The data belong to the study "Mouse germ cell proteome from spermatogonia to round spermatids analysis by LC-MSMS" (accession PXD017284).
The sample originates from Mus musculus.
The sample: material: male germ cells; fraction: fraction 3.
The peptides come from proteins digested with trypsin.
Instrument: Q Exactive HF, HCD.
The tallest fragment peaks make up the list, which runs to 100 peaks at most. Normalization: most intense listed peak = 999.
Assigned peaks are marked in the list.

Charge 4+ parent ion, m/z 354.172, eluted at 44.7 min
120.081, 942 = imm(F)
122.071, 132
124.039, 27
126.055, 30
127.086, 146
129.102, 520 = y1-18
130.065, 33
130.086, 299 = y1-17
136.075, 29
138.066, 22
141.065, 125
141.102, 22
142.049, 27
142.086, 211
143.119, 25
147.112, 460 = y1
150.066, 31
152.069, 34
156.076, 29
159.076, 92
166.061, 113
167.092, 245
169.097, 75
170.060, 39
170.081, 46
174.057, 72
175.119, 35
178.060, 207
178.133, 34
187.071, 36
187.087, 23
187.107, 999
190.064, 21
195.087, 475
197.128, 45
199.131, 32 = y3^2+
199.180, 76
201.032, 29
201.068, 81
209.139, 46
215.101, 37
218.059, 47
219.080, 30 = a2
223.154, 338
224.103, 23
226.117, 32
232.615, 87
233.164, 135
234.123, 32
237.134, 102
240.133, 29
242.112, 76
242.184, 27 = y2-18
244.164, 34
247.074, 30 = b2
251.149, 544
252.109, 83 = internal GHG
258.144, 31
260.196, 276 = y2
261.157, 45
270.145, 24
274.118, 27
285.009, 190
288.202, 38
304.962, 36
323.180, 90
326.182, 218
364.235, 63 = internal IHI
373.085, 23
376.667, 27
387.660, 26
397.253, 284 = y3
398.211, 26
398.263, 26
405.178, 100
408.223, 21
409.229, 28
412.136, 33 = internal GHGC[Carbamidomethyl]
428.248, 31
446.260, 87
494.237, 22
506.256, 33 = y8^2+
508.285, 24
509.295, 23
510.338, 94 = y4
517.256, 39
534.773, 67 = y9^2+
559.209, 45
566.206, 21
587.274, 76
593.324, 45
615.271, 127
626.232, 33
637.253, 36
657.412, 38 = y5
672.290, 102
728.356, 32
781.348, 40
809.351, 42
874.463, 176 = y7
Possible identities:
* MDVGHGC[Carbamidomethyl]FIHIK (secure, 99%)
Monoisotopic mass: 1412.6693 Da
Matched intensity: 33%
Backbone bonds with an ion: 9 of 11
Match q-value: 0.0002
Precursor neutral mass: 1412.659 Da